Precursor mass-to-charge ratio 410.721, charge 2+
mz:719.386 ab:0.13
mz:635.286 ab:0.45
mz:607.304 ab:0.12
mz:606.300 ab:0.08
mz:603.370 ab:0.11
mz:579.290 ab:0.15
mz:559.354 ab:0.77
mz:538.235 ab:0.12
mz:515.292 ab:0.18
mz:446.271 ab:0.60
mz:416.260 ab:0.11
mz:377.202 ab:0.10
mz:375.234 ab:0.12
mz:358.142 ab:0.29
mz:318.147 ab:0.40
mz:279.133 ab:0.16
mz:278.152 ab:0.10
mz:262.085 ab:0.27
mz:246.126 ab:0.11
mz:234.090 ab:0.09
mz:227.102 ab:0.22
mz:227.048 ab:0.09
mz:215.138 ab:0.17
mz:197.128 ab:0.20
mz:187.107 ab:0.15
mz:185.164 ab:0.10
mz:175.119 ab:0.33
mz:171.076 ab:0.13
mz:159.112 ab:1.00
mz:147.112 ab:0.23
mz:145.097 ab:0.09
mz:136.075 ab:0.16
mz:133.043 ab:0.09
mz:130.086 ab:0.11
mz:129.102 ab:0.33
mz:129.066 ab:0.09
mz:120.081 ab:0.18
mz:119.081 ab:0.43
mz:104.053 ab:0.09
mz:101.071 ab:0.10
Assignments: 147.112 [y1 +K] | 446.271 [y4 +KNG] | 559.354 [y5 +L] | 719.386 [y6 +C[+57.0215]] | 262.085 [b2 +TC[+57.0215]] | 129.102 [y1-H2O] | 130.086 [y1-NH3] | 187.107 [y2-NH3] | 234.090 [a2] | 133.043 [Imm-C(cam)]
Possible sequences:
1) TC[+57.0215]LKNGK, 95%
Molecular formula: C33H61N11O11S
Calculated monoisotopic mass: 819.4273 Da
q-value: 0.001
Precursor neutral mass: 819.427 Da

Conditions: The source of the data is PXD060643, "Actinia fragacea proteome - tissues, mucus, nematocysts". In terms of species, the sample is from Actinia fragacea. Recorded for this sample: material: nematocysts; extract: SDT buffer protein extract, trypsin digest. Proteins were digested with trypsin. Acquired on Q Exactive HF.